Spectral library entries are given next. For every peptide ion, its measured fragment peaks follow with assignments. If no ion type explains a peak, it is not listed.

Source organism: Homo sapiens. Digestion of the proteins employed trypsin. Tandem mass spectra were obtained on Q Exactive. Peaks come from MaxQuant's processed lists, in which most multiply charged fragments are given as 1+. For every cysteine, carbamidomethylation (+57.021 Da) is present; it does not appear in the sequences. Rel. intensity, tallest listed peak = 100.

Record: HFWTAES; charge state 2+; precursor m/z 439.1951
102.055 27 imm E
106.050 31 y1
110.072 14 imm H
120.081 100 imm F
159.091 4 imm W
217.081 32 y2-H2O
257.139 11 a2
285.135 33 b2
453.201 5 b3-H2O
471.213 6 b3
554.253 21 b4-H2O
572.263 8 b4
615.308 4 a5
625.288 15 b5-H2O
643.294 14 b5
772.339 4 b6
Reliability: high, 98%